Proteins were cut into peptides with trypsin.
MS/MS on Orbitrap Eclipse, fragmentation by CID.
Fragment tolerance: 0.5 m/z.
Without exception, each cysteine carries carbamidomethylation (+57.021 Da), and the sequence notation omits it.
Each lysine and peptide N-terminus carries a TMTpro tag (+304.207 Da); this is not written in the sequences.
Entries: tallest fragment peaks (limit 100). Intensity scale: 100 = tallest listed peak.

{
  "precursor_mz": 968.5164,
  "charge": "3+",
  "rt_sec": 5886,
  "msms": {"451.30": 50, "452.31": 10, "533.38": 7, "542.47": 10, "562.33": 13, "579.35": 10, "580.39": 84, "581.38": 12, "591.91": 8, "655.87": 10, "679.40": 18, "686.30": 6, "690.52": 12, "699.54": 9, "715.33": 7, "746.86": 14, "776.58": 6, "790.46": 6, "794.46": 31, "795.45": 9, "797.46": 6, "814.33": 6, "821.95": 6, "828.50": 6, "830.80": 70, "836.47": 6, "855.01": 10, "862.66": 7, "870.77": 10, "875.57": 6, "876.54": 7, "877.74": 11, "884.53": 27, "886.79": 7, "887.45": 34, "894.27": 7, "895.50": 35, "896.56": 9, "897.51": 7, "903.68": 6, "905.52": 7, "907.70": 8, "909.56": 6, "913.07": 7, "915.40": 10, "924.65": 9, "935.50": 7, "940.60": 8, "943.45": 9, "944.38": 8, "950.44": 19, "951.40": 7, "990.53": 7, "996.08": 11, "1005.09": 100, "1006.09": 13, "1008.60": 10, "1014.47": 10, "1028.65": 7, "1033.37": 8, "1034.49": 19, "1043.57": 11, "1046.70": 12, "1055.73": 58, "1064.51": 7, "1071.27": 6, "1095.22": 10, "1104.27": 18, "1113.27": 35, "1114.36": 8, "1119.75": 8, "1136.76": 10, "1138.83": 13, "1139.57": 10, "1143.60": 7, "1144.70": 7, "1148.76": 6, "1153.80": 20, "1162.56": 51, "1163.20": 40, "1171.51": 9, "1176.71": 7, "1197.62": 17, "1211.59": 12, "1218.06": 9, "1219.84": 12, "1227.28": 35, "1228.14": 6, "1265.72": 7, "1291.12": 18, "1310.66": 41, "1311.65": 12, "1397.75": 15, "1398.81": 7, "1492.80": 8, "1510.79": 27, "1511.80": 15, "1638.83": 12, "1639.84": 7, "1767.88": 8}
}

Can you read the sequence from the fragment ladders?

The precursor ion (m/z 968.5164, charge 3+) has a neutral mass of 2902.527 Da.

y series, reading in from the C-terminus, initial value water plus a proton (19.018):
y1 451.30: +432.28 = K(+304.21)
y2 580.39: +129.09 = E
y3 679.40: +99.01 = V
y4 794.46: +115.06 = D
y5 895.50: +101.04 = T
y6 1008.60: +113.10 = L/I
y7 1136.76: +128.16 = Q
y8 1265.72: +128.96 = E
From the final y ion to the whole peptide (MH+): 1637.81 = an unread stretch

Start at 1.007 (a proton) and follow the b series from the N-terminus:
b2 533.38: +532.37 = a gap that fits D + L/I, or E + V, or M + P, or N + N, after taking off the terminal +304.21 (order open)
b ion 790.46: +257.08 = a gap that fits A + W, or C(+57.02) + P, or E + Q, or R + T (order open)
b ion 905.52: +115.06 = D
b ion 1034.49: +128.97 = E
b ion 1197.62: +163.13 = Y
b ion 1310.66: +113.04 = L/I
b ion 1397.75: +87.09 = S
b ion 1510.79: +113.04 = L/I
b ion 1638.83: +128.04 = Q
b ion 1767.88: +129.05 = E

Combined: [gap 532.37][gap 257.08]DEYLSLQEQLTDVEK. These steps give only the mass of each gap. L stands for leucine or isoleucine, which have the same mass.

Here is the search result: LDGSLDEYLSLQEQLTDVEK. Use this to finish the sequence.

Gap 532.37 -> [+304.2071]-LD (532.318)
Gap 257.08 -> GSL (257.138)
Calculated mass 2902.531 Da; observed 2902.527 Da.

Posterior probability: 0.99
Marked peaks:
y1 451.30
y2 580.39
y3 679.40
y4 794.46
y5 895.50
y6 1008.60
y7 1136.76
y8 1265.72
y11^2 797.46
y13^2 935.50
b2 533.38
b5 790.46
b6 905.52
b7 1034.49
b8 1197.62
b9 1310.66
b9^2 655.87
b10 1397.75
b10^2 699.54
b11 1510.79
b12 1638.83
b13 1767.88
b13^2 884.53
b15^2 1005.09
b16^2 1055.73
b17^2 1113.27
b18^2 1162.56
b19^2 1227.28
y6-H2O 990.53
y17-H2O^2 1148.76
b6-H2O 887.45
b10-H2O^2 690.52
b11-H2O 1492.80
b11-H2O^2 746.86
b13-H2O^2 875.57
b15-H2O^2 996.08
b16-H2O^2 1046.70
b17-H2O^2 1104.27
b18-H2O^2 1153.80
b19-H2O^2 1218.06
a3 or y2-H2O 562.33
y1 isotope 452.31
y2 isotope 581.38
y4 isotope 795.45
y5 isotope 896.56
b9 isotope 1311.65
b10 isotope 1398.81
b11 isotope 1511.80
b12 isotope 1639.84